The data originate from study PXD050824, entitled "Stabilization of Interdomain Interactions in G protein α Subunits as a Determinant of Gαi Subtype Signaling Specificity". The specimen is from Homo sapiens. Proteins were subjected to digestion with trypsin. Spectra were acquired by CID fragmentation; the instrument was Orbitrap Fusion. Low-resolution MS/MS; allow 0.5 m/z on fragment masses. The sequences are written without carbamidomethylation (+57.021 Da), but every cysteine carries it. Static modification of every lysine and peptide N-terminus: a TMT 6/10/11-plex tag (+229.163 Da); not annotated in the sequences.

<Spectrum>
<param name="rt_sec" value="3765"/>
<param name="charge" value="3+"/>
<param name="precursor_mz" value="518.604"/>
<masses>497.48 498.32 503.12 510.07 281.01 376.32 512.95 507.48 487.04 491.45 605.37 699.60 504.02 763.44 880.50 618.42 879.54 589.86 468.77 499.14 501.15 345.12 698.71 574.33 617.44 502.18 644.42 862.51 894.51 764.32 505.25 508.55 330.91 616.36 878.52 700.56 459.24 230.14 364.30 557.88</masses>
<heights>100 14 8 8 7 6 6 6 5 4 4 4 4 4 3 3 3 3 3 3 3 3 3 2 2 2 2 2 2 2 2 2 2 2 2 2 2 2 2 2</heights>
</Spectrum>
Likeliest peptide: SNQGFM[Oxidation]HMK
Match probability: 0.65
Also possible: SNQGFMHM[Oxidation]K (confidence 0.25)
Protein: SH2 domain-containing adapter protein B (SHB, Q15464)
Organism: Homo sapiens
Peak identities, taking the likeliest candidate:
ion	m/z
y1	376.32
y2	507.48
y3	644.42
b4	616.36
b5	763.44
b8++	589.86
y2 isotope	508.55
b5 isotope	764.32